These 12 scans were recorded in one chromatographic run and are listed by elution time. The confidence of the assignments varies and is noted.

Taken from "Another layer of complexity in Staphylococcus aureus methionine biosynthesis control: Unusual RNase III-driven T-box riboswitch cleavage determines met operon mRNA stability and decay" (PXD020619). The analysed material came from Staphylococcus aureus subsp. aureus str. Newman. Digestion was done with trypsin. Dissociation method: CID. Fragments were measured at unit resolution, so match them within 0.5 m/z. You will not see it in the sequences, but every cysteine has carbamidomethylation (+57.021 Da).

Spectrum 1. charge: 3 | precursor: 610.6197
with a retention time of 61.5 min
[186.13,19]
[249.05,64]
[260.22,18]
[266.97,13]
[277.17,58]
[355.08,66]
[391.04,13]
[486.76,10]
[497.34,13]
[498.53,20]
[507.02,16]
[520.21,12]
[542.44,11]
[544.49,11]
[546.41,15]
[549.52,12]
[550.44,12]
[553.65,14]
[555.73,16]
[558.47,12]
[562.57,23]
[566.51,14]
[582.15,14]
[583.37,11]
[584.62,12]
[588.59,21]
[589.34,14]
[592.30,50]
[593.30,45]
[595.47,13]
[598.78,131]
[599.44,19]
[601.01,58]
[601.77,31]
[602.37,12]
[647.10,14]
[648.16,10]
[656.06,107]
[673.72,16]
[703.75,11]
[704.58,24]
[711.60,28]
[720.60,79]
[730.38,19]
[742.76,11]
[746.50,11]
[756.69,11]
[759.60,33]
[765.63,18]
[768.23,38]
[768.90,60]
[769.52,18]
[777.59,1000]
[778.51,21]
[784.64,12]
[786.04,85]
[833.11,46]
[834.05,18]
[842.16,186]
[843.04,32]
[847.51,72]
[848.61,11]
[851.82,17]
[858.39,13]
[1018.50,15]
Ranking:
1. FENESVEHFANHEIK: 50%
2. FENESVEHFANHELK: 50%
Mass alone cannot separate the I and L versions.
Precursor neutral mass: 1828.837 Da
Peak assignments for the leading candidate: y11²⁺ (656.06) | y12²⁺ (720.60) | y13²⁺ (777.59) | y14²⁺ (842.16) | b2 (277.17) | b13²⁺ (786.04) | a2 (249.05)

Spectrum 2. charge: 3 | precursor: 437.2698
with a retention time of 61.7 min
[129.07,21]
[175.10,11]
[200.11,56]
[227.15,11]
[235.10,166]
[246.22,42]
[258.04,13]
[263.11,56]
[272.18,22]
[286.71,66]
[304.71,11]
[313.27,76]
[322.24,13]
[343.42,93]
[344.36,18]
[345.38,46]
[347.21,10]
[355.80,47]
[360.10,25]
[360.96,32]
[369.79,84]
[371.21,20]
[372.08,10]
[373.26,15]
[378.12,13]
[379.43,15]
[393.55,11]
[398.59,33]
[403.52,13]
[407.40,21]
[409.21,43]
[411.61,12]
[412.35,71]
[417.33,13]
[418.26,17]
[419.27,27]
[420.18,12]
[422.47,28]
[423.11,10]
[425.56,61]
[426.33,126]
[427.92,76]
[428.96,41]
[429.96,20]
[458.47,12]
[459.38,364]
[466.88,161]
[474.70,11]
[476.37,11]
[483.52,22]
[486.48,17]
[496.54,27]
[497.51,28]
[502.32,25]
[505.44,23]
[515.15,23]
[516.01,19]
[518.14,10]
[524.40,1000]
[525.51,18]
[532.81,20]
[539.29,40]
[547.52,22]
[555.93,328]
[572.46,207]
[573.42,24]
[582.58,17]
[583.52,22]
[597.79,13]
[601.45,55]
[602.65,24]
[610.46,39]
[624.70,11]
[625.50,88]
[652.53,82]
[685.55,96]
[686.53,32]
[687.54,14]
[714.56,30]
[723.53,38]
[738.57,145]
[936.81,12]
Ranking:
1. AKPSLQIINVAR: 99%
Mass error: -0.2 ppm
Source protein: D-3-phosphoglycerate dehydrogenase (serA, A0A0H3KDB7)
Precursor neutral mass: 1308.788 Da
Peak assignments: y2 (246.22) | y3 (345.38) | y4 (459.38) | y5 (572.46) | y6 (685.55) | y6²⁺ (343.42) | y7²⁺ (407.40) | y10²⁺ (555.93) | b5 (497.51) | b6 (625.50) | b6²⁺ (313.27) | b7 (738.57) | b7²⁺ (369.79) | b8²⁺ (426.33) | b9²⁺ (483.52) | y5 13C (573.42) | y6 13C (686.53)

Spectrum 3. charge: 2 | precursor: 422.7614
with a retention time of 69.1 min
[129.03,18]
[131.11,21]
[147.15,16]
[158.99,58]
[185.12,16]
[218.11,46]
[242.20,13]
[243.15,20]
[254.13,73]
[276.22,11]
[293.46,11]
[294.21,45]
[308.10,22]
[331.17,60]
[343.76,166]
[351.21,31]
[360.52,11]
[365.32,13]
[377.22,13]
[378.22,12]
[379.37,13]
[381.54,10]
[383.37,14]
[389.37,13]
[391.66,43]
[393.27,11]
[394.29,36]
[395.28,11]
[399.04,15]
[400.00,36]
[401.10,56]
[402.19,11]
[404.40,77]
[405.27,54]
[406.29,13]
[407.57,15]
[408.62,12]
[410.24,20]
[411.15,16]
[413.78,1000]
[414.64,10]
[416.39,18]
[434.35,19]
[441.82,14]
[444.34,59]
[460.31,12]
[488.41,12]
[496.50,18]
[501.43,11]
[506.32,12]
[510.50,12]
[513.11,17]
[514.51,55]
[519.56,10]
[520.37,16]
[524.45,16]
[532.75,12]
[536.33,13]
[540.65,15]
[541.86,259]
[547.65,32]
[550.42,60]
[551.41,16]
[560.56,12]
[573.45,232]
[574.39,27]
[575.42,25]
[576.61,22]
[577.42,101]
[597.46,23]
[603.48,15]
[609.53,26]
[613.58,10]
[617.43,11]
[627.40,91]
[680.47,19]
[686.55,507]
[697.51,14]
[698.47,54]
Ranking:
1. GTLELLAK: 99%
Mass error: +2.0 ppm
Source protein: Phenylalanine--tRNA ligase alpha subunit (pheS, A6QG39)
Precursor neutral mass: 843.508 Da
Peak assignments: y2 (218.11) | y3 (331.17) | y4 (444.34) | y5 (573.45) | y6 (686.55) | y6²⁺ (343.76) | y7²⁺ (394.29) | b2 (158.99) | b4 (401.10) | b5 (514.51) | b6 (627.40) | b7 (698.47) | b3-H2O (254.13) | b6-H2O (609.53) | a2 (131.11) | p-H2O²⁺ (413.78) | b4 13C (402.19) | y5 13C (574.39)

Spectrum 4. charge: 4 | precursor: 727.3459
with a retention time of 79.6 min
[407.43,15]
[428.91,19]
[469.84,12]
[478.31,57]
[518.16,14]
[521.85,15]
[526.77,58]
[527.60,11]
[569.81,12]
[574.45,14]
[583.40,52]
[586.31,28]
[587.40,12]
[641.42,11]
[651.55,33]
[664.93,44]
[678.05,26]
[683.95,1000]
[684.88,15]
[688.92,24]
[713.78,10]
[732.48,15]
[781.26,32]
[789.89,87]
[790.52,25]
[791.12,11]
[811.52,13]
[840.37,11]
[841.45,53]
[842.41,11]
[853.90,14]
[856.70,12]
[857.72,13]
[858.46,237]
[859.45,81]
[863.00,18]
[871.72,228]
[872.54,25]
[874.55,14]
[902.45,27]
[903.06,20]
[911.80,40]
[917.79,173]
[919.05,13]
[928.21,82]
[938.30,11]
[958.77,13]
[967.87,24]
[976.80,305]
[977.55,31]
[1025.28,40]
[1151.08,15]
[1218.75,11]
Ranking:
1. GVEYHSANPPLYDSSTFHQTSLGGDVK: 90%
Mass error: +0.9 ppm
Source protein: cysteine-S-conjugate beta-lyase (NWMN_0350, A0A0H3K6W7)
Precursor neutral mass: 2905.354 Da
Peak assignments: y13²⁺ (688.92) | y15²⁺ (789.89) | y16²⁺ (871.72) | y17²⁺ (928.21) | y18²⁺ (976.80) | y18³⁺ (651.55) | y19²⁺ (1025.28) | y19³⁺ (683.95) | y25³⁺ (917.79) | b5 (586.31) | b8 (858.46) | b9²⁺ (478.31) | b10²⁺ (526.77) | b11²⁺ (583.40) | b12²⁺ (664.93) | b8-NH3 (841.45) | b5 13C (587.40) | b8-NH3 13C (842.41) | b8 13C (859.45)

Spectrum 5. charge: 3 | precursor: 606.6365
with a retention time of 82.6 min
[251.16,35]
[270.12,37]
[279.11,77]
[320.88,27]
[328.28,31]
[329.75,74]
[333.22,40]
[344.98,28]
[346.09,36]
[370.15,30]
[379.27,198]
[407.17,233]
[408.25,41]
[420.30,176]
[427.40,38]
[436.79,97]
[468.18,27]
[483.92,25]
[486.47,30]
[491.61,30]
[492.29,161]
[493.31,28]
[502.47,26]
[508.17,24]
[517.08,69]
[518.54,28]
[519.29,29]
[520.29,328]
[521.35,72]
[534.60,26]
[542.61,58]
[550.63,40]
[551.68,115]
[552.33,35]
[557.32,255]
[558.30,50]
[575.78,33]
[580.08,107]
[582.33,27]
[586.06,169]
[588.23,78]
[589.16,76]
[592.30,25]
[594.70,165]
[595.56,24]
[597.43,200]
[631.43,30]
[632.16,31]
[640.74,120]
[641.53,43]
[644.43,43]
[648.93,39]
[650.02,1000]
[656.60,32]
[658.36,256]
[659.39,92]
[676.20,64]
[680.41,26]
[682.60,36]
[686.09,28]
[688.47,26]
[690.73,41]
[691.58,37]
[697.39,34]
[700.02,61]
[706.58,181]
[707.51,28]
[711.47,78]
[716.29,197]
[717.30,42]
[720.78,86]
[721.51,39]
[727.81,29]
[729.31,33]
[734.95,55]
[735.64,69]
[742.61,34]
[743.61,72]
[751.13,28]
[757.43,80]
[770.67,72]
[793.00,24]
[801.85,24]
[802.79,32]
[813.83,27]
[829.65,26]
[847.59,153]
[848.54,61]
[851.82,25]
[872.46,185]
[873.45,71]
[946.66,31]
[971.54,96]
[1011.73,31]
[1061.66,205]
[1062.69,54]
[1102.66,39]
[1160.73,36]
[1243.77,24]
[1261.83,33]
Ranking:
1. [-17.0265]-QGTHLPVMVDVTHSTGR: 99%
Mass error: -0.7 ppm
Source protein: DAHP synthetase-chorismate mutase (NWMN_1630, A0A0H3K927)
Precursor neutral mass: 1816.888 Da
Peak assignments: y3 (333.22) | y4 (420.30) | y5 (557.32) | y6 (658.36) | y7 (757.43) | y8 (872.46) | y8²⁺ (436.79) | y9 (971.54) | y10 (1102.66) | y10²⁺ (551.68) | y12²⁺ (650.02) | y13²⁺ (706.58) | b3 (270.12) | b4 (407.17) | b5 (520.29) | b7 (716.29) | b8 (847.59) | b10 (1061.66) | a5 (492.29) | y7²⁺ or a4 (379.27) | b4 13C (408.25) | b5 13C (521.35) | y5 13C (558.30) | y6 13C (659.39) | b7 13C (717.30) | b8 13C (848.54) | y8 13C (873.45) | b10 13C (1062.69)

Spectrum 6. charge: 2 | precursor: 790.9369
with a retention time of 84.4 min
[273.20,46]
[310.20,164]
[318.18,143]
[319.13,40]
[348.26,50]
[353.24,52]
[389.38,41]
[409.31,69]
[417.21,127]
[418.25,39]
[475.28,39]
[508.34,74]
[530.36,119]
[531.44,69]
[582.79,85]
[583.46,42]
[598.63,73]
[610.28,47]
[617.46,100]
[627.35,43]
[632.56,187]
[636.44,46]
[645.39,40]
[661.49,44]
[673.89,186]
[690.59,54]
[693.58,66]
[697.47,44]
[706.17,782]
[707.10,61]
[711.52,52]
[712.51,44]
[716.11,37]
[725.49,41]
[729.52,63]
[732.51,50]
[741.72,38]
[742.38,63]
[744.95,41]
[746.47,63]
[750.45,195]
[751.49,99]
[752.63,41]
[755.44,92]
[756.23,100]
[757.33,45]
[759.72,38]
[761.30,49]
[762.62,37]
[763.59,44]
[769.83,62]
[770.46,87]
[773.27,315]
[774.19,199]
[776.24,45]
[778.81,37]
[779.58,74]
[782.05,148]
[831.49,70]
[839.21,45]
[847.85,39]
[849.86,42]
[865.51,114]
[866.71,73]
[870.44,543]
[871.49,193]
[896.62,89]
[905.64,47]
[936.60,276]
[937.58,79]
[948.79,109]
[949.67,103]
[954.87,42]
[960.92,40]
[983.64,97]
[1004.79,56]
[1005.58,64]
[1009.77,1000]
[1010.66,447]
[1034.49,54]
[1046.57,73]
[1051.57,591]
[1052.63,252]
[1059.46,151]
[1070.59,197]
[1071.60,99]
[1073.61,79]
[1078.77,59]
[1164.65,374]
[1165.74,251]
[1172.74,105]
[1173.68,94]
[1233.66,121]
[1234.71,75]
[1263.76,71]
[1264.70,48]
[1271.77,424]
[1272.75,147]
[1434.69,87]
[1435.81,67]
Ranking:
1. AVFVLDADNKVVYK: 99%
Mass error: -1.1 ppm
Source protein: Thiol peroxidase (tpx, A0A0H3K8R4)
Precursor neutral mass: 1579.859 Da
Peak assignments: y2 (310.20) | y3 (409.31) | y4 (508.34) | y5 (636.44) | y6 (750.45) | y7 (865.51) | y8 (936.60) | y9 (1051.57) | y10 (1164.65) | y10²⁺ (582.79) | y11 (1263.76) | y11²⁺ (632.56) | y12²⁺ (706.17) | y13²⁺ (755.44) | b3 (318.18) | b4 (417.21) | b5 (530.36) | b6 (645.39) | b8 (831.49) | b10 (1073.61) | b11 (1172.74) | b12 (1271.77) | b13 (1434.69) | y6-H2O (732.51) | y9-NH3 (1034.49) | b6-H2O (627.35) | a6 (617.46) | p-H2O²⁺ (782.05) | b4 13C (418.25) | y6 13C (751.49) | y8 13C (937.58) | y9 13C (1052.63) | y10 13C (1165.74) | b11 13C (1173.68) | y11 13C (1264.70) | b12 13C (1272.75) | b13 13C (1435.81)

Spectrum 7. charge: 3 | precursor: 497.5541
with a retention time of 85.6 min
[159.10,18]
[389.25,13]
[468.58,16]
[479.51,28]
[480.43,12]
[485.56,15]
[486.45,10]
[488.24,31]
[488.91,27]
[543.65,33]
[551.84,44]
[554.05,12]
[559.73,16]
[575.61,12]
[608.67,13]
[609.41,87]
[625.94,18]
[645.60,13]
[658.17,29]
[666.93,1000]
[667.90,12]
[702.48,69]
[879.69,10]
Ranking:
1. SADDLCDYFKEK: 90%
Mass error: +0.6 ppm
Source protein: phosphoglycerate mutase (2,3-diphosphoglycerate-dependent) (NWMN_0367, A0A0H3K6X8)
Precursor neutral mass: 1489.640 Da
Peak assignments: y8²⁺ (551.84) | y9²⁺ (609.41) | y10²⁺ (666.93) | y11²⁺ (702.48)

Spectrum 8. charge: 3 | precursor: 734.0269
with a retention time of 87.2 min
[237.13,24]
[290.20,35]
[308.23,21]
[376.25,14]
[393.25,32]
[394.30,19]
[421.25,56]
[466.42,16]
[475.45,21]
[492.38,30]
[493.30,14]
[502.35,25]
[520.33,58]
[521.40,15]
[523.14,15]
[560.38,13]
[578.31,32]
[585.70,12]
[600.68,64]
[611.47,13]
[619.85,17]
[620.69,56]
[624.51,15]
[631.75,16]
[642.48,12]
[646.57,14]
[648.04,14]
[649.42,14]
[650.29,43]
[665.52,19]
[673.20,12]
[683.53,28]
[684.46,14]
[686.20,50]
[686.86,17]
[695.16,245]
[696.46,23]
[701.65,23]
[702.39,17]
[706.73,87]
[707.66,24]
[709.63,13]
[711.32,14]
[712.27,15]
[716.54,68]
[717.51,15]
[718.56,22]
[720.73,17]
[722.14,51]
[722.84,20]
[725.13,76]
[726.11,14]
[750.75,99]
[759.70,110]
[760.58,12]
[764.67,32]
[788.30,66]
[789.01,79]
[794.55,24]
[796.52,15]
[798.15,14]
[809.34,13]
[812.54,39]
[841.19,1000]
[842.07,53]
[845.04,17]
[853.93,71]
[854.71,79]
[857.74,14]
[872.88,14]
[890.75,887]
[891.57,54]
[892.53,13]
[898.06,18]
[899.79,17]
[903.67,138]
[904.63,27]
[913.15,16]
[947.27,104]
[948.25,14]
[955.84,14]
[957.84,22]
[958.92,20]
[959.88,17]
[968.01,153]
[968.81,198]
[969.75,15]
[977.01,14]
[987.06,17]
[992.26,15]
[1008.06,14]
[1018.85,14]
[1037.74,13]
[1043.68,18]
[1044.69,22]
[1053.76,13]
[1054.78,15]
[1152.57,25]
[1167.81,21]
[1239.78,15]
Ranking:
1. GSYIVYEPFVHPETDKYR: 99%
Mass error: -2.2 ppm
Source protein: Propeptide, PepSY amd peptidase M4 (NWMN_1639, A0A0H3K8T7)
Precursor neutral mass: 2199.059 Da
Peak assignments: y13²⁺ (841.19) | y14²⁺ (890.75) | y15²⁺ (947.27) | b3 (308.23) | b4 (421.25) | b5 (520.33) | b6 (683.53) | b7 (812.54) | b10²⁺ (578.31) | b3-H2O (290.20) | b5-H2O (502.35) | y11²⁺ or b12²⁺ (695.16) | y12²⁺ or b13²⁺ (759.70) | b5 13C (521.40) | b6 13C (684.46)

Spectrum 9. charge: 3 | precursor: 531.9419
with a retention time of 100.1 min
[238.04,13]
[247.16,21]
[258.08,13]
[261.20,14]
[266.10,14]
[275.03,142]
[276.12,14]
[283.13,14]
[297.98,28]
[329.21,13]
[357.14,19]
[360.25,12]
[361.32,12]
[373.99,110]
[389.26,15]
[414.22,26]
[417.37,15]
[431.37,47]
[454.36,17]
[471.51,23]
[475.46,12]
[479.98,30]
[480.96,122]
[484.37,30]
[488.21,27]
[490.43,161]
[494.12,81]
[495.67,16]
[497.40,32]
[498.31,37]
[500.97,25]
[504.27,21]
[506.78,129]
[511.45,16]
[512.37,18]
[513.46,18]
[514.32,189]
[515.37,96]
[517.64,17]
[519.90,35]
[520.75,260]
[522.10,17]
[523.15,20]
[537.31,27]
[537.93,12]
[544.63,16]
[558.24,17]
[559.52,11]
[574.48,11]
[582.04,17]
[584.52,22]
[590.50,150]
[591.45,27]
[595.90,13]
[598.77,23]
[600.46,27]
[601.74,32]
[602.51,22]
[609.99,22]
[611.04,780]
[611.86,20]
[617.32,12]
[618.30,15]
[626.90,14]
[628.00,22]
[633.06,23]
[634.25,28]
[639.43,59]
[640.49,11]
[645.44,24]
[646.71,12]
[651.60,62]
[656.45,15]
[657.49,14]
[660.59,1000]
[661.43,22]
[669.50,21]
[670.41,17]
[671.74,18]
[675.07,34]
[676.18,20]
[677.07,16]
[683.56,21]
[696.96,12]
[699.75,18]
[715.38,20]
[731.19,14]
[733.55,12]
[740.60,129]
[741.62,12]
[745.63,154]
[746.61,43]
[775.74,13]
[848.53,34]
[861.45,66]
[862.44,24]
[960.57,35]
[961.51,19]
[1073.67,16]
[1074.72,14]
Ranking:
1. NCVFLVDTFHTLK: 99%
Mass error: +1.1 ppm
Source protein: Nicotinate phosphoribosyltransferase (nadC, A0A0H3K9A0)
Precursor neutral mass: 1592.804 Da
Peak assignments: y4 (498.31) | y5 (645.44) | y7 (861.45) | y7²⁺ (431.37) | y8 (960.57) | y8²⁺ (480.96) | y9²⁺ (537.31) | y10²⁺ (611.04) | y11²⁺ (660.59) | y12²⁺ (740.60) | y12³⁺ (494.12) | b2 (275.03) | b5 (634.25) | b7 (848.53) | b4-NH3 (504.27) | a2 (247.16) | y6²⁺ or b3 (373.99) | y7 13C (862.44) | y8 13C (961.51)

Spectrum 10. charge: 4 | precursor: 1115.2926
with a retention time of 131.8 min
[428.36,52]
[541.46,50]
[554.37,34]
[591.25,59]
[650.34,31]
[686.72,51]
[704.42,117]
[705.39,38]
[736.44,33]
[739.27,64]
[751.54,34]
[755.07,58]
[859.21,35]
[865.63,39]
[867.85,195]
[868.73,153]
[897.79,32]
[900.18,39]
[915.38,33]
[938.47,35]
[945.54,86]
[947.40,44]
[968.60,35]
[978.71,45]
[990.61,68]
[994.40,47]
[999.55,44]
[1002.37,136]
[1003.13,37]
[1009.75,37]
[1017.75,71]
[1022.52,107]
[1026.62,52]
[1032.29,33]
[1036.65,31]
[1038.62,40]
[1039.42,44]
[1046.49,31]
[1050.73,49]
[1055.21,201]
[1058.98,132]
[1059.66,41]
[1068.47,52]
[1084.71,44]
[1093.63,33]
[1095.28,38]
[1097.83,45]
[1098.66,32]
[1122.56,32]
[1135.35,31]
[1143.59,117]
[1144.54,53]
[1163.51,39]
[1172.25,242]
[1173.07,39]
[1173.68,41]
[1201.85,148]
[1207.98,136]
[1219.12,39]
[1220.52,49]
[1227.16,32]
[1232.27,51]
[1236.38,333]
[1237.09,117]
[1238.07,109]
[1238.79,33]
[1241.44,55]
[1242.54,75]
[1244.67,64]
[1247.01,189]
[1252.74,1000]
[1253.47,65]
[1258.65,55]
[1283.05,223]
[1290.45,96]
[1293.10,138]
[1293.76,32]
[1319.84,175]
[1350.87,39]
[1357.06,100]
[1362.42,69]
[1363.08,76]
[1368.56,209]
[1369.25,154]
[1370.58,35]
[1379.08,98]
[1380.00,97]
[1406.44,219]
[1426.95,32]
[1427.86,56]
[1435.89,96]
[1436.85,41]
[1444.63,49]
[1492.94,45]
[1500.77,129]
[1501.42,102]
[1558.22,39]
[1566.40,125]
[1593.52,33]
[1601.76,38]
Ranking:
1. GKEIYIPLNNDAMENGDLGAINLLTNSDVDQYTDTPSYKR: 90%
Mass error: +1.8 ppm
Source protein: Putative formate dehydrogenase SAV2309 (SAV2309, Q931G2)
Precursor neutral mass: 4457.141 Da
Peak assignments: y5 (650.34) | y6 (751.54) | y10 (1258.65) | y16²⁺ (945.54) | y21²⁺ (1207.98) | y22²⁺ (1236.38) | y23²⁺ (1293.10) | y25²⁺ (1379.08) | y26²⁺ (1435.89) | y34³⁺ (1252.74) | b4 (428.36) | b5 (591.25) | b6 (704.42) | b20²⁺ or y18²⁺ (1058.98) | y20²⁺ or b22²⁺ (1172.25) | b6 13C (705.39)

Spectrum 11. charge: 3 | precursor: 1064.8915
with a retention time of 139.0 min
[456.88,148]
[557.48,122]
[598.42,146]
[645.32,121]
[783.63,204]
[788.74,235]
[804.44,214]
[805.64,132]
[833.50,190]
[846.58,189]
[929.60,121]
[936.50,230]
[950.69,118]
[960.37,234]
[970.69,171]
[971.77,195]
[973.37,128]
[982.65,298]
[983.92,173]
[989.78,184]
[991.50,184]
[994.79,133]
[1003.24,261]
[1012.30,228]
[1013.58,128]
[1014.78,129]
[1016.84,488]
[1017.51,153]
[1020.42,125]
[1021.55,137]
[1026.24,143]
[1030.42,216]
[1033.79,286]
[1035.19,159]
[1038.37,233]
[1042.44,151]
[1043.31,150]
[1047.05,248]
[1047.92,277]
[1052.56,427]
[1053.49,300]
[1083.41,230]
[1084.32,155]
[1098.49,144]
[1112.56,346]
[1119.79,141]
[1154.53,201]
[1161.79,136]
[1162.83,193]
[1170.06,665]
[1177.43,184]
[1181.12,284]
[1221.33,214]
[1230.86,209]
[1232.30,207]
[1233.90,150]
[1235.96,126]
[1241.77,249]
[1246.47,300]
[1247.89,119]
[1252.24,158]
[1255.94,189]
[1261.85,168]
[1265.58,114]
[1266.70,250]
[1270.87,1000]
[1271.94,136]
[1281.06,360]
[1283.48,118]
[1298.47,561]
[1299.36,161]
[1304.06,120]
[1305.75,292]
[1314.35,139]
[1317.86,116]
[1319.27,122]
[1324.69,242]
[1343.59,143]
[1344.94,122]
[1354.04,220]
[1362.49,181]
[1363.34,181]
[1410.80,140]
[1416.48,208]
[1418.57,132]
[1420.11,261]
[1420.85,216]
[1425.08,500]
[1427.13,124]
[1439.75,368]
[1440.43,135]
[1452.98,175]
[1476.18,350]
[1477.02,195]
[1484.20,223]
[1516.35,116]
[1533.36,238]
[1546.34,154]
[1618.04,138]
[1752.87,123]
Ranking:
1. KLINESGIDLASNFDNRPFIDVFLEPTK: 99%
Mass error: +0.7 ppm
Source protein: Phosphoribosylformylglycinamidine cyclo-ligase (purM, A6QFS9)
Precursor neutral mass: 3191.653 Da
Peak assignments: y7 (833.50) | y11 (1305.75) | y19²⁺ (1112.56) | y20²⁺ (1170.06) | y23²⁺ (1298.47) | y26²⁺ (1476.18) | b5 (598.42) | b9 (970.69) | b11 (1154.53) | b12 (1241.77) | b25²⁺ (1425.08)

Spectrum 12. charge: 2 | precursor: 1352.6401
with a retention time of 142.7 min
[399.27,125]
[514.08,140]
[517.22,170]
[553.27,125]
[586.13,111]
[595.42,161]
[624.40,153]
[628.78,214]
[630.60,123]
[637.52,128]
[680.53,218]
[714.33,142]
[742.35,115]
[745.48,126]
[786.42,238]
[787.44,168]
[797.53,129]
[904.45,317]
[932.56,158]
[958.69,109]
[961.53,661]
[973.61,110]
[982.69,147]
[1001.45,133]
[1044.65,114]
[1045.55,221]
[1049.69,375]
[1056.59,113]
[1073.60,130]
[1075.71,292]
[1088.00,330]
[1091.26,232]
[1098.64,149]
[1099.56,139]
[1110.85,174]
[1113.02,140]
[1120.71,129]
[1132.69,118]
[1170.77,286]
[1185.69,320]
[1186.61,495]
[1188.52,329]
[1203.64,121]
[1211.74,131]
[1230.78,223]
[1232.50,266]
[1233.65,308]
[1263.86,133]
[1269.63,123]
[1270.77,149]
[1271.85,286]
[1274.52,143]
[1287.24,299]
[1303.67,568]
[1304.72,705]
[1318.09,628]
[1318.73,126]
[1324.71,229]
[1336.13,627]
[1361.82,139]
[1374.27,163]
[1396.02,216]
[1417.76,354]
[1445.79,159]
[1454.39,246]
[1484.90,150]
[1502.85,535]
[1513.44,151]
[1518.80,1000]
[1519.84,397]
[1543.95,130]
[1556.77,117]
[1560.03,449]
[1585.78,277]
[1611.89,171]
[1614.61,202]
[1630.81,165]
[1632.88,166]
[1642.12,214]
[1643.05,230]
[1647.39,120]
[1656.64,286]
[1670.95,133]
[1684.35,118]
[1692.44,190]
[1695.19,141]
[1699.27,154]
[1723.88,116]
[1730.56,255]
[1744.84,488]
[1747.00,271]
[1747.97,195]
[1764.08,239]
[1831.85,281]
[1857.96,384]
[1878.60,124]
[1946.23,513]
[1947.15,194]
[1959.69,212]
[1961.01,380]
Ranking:
1. NAIMTDIAQDITNDLNSEDIENVR: 99%
Mass error: -0.0 ppm
Source protein: HTH-type transcriptional regulator TcaR (tcaR, A6QJJ8)
Precursor neutral mass: 2703.266 Da
Peak assignments: y4 (517.22) | y6 (745.48) | y8 (961.53) | y9 (1075.71) | y10 (1188.52) | y11 (1303.67) | y12 (1417.76) | y13 (1518.80) | y15 (1747.00) | y17²⁺ (973.61) | y19²⁺ (1088.00) | y21²⁺ (1203.64) | b10 (1073.60) | b11 (1186.61) | y16-NH3 (1857.96) | b7-NH3 (742.35) | b10-NH3 (1056.59) | b12-H2O (1269.63) | b15-H2O (1611.89) | a10 (1045.55) | y13 13C (1519.84) | y15 13C (1747.97)